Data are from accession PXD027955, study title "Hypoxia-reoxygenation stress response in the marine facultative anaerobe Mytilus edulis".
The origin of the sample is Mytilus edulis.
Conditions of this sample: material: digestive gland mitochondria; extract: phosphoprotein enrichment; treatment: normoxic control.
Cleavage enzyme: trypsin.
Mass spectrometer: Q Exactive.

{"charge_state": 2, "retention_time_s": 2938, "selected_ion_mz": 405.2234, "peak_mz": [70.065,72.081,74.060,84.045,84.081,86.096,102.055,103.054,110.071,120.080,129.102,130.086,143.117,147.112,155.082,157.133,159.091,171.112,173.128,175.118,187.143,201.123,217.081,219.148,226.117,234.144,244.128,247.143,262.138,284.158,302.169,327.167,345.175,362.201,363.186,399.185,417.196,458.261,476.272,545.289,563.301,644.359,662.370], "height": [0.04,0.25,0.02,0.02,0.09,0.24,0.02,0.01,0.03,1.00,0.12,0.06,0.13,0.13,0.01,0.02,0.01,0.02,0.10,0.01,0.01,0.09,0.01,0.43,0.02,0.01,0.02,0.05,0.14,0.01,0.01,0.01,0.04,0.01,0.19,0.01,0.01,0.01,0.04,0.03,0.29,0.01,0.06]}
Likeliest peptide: FVSLTDK [confident, 99%]
Modified residues: none
Theoretical neutral mass: 808.4331 Da
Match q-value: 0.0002
Source protein: HSP90B (MEDL_30204, A0A8S3S5L7)
Taxon: Mytilus edulis
Order not fixed by the main ion series: none
Explained peaks: 72.081: immonium V; 74.060: immonium T; 84.081: immonium K-NH3; 86.096: immonium L/I; 120.080: immonium F; 129.102: y1-H2O; 130.086: y1-NH3; 147.112: y1; 173.128: internal SL-CO; 201.123: internal SL; 217.081: internal TD; 219.148: a2; 244.128: y2-H2O; 247.143: b2; 262.138: y2; 284.158: internal SLT-H2O; 302.169: internal SLT; 345.175: y3-H2O; 363.186: y3; 417.196: internal SLTD; 458.261: y4-H2O; 476.272: y4; 545.289: y5-H2O; 563.301: y5; 644.359: y6-H2O; 662.370: y6